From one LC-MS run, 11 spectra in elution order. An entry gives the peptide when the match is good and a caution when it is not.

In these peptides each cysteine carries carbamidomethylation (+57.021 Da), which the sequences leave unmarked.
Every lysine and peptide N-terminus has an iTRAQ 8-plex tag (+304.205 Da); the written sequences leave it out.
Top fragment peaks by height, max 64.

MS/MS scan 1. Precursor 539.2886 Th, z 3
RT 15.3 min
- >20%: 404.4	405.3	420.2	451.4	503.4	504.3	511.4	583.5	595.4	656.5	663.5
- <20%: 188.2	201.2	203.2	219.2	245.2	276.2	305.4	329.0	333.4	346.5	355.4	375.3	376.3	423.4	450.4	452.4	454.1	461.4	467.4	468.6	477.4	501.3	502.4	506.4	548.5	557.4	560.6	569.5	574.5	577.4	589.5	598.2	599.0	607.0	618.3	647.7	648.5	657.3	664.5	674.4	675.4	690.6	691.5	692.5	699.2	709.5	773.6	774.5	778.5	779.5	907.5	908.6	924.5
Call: VVCDENGSK
ID confidence: very strong
Precursor neutral mass: 1614.844 Da
Peak labels: 451.4 = y1; 595.4 = y3; 709.5 = y4; 355.4 = y4++; 477.4 = y6++; 557.4 = y7++; 607.0 = y8++; 404.4 = b1; 503.4 = b2; 663.5 = b3; 778.5 = b4; 907.5 = b5; 511.4 = b6++; 583.5 = b8++; 691.5 = y4-H2O; 692.5 = y4-NH3; 502.4 = b6-H2O++; 574.5 = b8-H2O++; 376.3 = a1; 405.3 = b1 isotope; 452.4 = y1 isotope; 504.3 = b2 isotope; 664.5 = b3 isotope; 779.5 = b4 isotope; 908.6 = b5 isotope

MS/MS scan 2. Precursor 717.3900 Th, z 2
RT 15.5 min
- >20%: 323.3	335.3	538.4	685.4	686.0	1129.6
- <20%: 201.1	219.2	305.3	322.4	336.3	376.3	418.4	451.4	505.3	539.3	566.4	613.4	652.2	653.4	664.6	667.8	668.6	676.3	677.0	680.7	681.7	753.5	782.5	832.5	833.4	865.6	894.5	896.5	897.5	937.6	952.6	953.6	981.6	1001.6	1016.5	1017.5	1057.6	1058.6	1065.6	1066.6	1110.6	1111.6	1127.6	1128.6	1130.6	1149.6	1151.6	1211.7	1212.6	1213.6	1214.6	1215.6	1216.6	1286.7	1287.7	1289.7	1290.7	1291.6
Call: LSM(+15.99)EDSK
ID confidence: strong
Precursor neutral mass: 1432.765 Da
Peak labels: 451.4 = y1; 538.4 = y2; 653.4 = y3; 782.5 = y4; 1016.5 = y6; 418.4 = b1; 505.3 = b2; 896.5 = b5; 753.5 = a4; 539.3 = y2 isotope; 897.5 = b5 isotope; 1017.5 = y6 isotope

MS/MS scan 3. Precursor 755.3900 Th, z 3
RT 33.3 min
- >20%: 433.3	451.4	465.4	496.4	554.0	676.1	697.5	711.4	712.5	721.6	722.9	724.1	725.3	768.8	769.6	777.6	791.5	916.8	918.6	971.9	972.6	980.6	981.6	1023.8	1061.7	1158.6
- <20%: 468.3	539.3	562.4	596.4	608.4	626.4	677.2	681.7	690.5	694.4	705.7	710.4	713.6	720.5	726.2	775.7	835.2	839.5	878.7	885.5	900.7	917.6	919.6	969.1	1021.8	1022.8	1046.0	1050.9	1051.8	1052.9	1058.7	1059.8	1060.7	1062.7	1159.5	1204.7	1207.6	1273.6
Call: QYDQFGDDKNQAAR
ID confidence: very strong
Precursor neutral mass: 2263.148 Da
Peak labels: 496.4 = y6++; 554.0 = y7++; 777.6 = y11++; 835.2 = y12++; 916.8 = y13++; 433.3 = b1; 596.4 = b2; 711.4 = b3; 839.5 = b4; 1158.6 = b7; 1273.6 = b8; 694.4 = b3-NH3; 712.5 = b3 isotope; 1159.5 = b7 isotope

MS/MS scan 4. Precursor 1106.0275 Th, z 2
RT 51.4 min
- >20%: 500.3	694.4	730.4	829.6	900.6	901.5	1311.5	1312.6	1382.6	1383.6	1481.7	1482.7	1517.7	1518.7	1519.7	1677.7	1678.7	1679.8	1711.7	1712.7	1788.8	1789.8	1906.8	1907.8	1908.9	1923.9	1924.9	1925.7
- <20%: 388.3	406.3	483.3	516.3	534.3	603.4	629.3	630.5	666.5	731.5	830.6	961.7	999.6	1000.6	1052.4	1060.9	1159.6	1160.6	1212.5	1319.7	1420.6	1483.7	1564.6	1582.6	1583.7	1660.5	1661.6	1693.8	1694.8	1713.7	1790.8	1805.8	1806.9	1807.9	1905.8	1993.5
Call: TQCPTCCVAVTEPDLR
ID confidence: very strong
Precursor neutral mass: 2210.040 Da
Peak labels: 500.3 = y4; 629.3 = y5; 730.4 = y6; 829.6 = y7; 900.6 = y8; 999.6 = y9; 1159.6 = y10; 1319.7 = y11; 1420.6 = y12; 1517.7 = y13; 1677.7 = y14; 1805.8 = y15; 406.3 = b1; 534.3 = b2; 694.4 = b3; 1052.4 = b6; 1212.5 = b7; 1311.5 = b8; 1382.6 = b9; 1481.7 = b10; 1582.6 = b11; 1711.7 = b12; 1923.9 = b14; 483.3 = y4-NH3; 1788.8 = y15-NH3; 516.3 = b2-H2O; 1564.6 = b11-H2O; 1693.8 = b12-H2O; 1905.8 = b14-H2O; 666.5 = a3; 731.5 = y6 isotope; 830.6 = y7 isotope; 901.5 = y8 isotope; 1000.6 = y9 isotope; 1160.6 = y10 isotope; 1312.6 = b8 isotope; 1383.6 = b9 isotope; 1482.7 = b10 isotope; 1518.7 = y13 isotope; 1583.7 = b11 isotope; 1712.7 = b12 isotope; 1806.9 = y15 isotope; 1924.9 = b14 isotope

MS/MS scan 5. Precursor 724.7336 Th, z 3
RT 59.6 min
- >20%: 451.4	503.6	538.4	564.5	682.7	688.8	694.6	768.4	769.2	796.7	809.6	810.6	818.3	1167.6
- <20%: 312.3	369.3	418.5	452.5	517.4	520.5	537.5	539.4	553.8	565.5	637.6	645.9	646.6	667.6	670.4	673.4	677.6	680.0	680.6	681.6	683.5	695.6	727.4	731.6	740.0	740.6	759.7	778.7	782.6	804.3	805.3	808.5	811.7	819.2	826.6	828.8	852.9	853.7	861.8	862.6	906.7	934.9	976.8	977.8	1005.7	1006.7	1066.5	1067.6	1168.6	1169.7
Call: LVYEPCTPVDGVSK
ID confidence: very strong
Precursor neutral mass: 2171.179 Da
Peak labels: 451.4 = y1; 538.4 = y2; 637.6 = y3; 694.6 = y4; 1005.7 = y7; 503.6 = y7++; 828.8 = y12++; 418.5 = b1; 517.4 = b2; 680.6 = b3; 906.7 = b5; 1066.5 = b6; 1167.6 = b7; 740.0 = b10++; 768.4 = b11++; 818.3 = b12++; 861.8 = b13++; 520.5 = y2-H2O; 677.6 = y4-NH3; 682.7 = y10++ or b9++; 809.6 = y5 or b4; 452.5 = y1 isotope; 539.4 = y2 isotope; 681.6 = b3 isotope; 695.6 = y4 isotope; 1006.7 = y7 isotope; 1067.6 = b6 isotope; 1168.6 = b7 isotope

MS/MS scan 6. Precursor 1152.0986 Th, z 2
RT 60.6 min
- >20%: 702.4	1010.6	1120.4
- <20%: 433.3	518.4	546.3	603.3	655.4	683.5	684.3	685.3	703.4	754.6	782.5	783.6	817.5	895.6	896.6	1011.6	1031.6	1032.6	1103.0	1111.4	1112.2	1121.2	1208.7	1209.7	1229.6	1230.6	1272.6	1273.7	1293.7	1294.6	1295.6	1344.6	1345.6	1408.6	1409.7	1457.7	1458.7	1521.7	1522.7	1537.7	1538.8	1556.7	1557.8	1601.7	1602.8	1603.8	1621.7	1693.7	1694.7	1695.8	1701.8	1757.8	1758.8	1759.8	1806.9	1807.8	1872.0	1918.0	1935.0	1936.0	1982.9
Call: QIHVIDM(+15.99)DTIDVSNLNR
ID confidence: very strong
Precursor neutral mass: 2302.183 Da
Peak labels: 603.3 = y5; 702.4 = y6; 817.5 = y7; 1031.6 = y9; 1293.7 = y11; 1408.6 = y12; 1521.7 = y13; 1757.8 = y15; 433.3 = b1; 546.3 = b2; 683.5 = b3; 782.5 = b4; 895.6 = b5; 1010.6 = b6; 1272.6 = b8; 1601.7 = b11; 518.4 = a2; 655.4 = a3; 754.6 = a4; 703.4 = y6 isotope; 783.6 = b4 isotope; 896.6 = b5 isotope; 1011.6 = b6 isotope; 1032.6 = y9 isotope; 1273.7 = b8 isotope; 1294.6 = y11 isotope; 1409.7 = y12 isotope; 1522.7 = y13 isotope; 1602.8 = b11 isotope; 1758.8 = y15 isotope

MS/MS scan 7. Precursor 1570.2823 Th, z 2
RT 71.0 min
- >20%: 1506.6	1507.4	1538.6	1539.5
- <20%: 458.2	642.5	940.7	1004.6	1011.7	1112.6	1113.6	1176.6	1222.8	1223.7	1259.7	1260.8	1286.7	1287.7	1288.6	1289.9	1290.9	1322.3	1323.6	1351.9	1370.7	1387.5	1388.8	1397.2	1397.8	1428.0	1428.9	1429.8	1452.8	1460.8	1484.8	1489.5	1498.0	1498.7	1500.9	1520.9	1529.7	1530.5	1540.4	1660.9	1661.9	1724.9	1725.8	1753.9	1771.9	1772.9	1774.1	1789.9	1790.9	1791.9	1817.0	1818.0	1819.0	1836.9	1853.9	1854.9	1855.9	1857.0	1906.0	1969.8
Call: EGM(+15.99)TKDECLQFTANALALAM(+15.99)ER
ID confidence: weak
Precursor neutral mass: 3138.550 Da
Peak labels: 1004.6 = y9; 1176.6 = y11; 1323.6 = y12; 1724.9 = y15; 1853.9 = y16; 1286.7 = b6; 1817.0 = b10; 1836.9 = y16-NH3; 1397.8 = b7-H2O; 1660.9 = a9; 1287.7 = b6 isotope; 1725.8 = y15 isotope; 1818.0 = b10 isotope

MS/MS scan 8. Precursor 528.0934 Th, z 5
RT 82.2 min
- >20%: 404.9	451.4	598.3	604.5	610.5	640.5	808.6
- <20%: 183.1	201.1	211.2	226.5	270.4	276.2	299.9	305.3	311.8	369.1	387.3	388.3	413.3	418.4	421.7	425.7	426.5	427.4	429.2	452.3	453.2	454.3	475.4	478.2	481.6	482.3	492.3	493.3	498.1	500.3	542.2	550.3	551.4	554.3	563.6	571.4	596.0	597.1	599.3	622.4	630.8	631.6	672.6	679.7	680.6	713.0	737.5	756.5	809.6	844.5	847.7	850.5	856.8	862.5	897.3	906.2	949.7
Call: M(+15.99)VADLVENSYSISVPIFK
ID confidence: very strong
Precursor neutral mass: 2635.431 Da
Peak labels: 451.4 = y1; 299.9 = y2++; 808.6 = y4; 404.9 = y4++; 498.1 = y6++; 844.5 = y12++; 551.4 = b2; 622.4 = b3; 311.8 = b3++; 737.5 = b4; 850.5 = b5; 949.7 = b6; 475.4 = b6++; 640.5 = b9++; 604.5 = b3-H2O; 631.6 = b9-H2O++; 598.3 = y2 or y8++; 809.6 = y4 isotope

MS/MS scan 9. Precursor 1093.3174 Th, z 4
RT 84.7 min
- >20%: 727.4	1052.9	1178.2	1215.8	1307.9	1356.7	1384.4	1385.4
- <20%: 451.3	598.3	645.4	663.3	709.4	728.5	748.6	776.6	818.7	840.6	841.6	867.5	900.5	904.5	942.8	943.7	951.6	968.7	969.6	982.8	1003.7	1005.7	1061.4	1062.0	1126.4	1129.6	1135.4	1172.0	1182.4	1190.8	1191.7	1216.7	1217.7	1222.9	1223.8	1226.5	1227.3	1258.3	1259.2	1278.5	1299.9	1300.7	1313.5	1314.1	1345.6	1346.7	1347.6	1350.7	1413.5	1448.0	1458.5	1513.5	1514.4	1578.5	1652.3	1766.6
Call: YREQLLDRTENQISSLEAM(+15.99)VQSIEFTQIEM(+15.99)K
ID confidence: very strong
Precursor neutral mass: 4369.240 Da
Peak labels: 451.3 = y1; 598.3 = y2; 727.4 = y3; 840.6 = y4; 968.7 = y5; 1345.6 = y8; 982.8 = b13++; 1190.8 = b17++; 1226.5 = b18++; 1299.9 = b19++; 1413.5 = b21++; 1513.5 = b23++; 709.4 = y3-H2O; 1448.0 = b22-H2O++; 1126.4 = b16++ or y26+++; 728.5 = y3 isotope; 1346.7 = y8 isotope

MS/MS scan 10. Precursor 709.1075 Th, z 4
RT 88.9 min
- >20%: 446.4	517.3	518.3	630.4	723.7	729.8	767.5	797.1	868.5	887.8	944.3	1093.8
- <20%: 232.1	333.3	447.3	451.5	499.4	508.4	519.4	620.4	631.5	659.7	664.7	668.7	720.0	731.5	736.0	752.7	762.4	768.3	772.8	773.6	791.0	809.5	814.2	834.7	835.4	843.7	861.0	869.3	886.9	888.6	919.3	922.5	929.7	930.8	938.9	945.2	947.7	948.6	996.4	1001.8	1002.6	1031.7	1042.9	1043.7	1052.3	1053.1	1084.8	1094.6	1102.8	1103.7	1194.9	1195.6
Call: TENCLSSCVDRFIDTTLAITGR
ID confidence: very strong
Precursor neutral mass: 2832.401 Da
Peak labels: 232.1 = y2; 333.3 = y3; 446.4 = y4; 517.3 = y5; 630.4 = y6; 731.5 = y7; 767.5 = y20+++; 809.5 = b4; 922.5 = b5; 814.2 = b11++; 887.8 = b12++; 944.3 = b13++; 1001.8 = b14++; 1102.8 = b16++; 1194.9 = b18++; 499.4 = y5-H2O; 947.7 = y9 or y17-H2O++; 447.3 = y4 isotope; 518.3 = y5 isotope; 631.5 = y6 isotope

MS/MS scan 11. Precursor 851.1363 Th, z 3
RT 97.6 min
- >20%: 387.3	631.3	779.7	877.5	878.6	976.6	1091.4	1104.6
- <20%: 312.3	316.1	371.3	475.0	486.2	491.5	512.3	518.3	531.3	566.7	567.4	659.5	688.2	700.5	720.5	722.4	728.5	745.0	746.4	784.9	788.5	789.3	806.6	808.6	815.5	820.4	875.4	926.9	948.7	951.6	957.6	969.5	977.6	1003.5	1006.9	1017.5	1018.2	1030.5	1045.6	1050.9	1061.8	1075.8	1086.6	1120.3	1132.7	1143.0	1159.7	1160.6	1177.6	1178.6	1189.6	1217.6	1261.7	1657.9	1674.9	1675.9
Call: AM(+15.99)LAQLLAELNSVPDFFPVR
ID confidence: strong
Precursor neutral mass: 2550.387 Da
Peak labels: 371.3 = y3; 518.3 = y4; 877.5 = y7; 976.6 = y8; 1177.6 = y10; 948.7 = b6; 475.0 = b6++; 1132.7 = b8; 1261.7 = b9; 631.3 = b9++; 688.2 = b10++; 745.0 = b11++; 788.5 = b12++; 1674.9 = b13; 1017.5 = b16++; 1091.4 = b17++; 1045.6 = y9-H2O; 1159.7 = y10-H2O; 779.7 = b12-H2O++; 878.6 = y7 isotope; 977.6 = y8 isotope; 1178.6 = y10 isotope; 1675.9 = b13 isotope

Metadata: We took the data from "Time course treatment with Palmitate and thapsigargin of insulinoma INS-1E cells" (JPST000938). The biological source of the sample is Rattus rattus. The sample: material: INS-1E insulinoma cells; strain: INS-1E. The proteins underwent trypsin digestion. The peptide ions were fragmented by CID; the mass spectrometer was LTQ Orbitrap Velos. The fragment scans are low resolution (about ±0.5 m/z).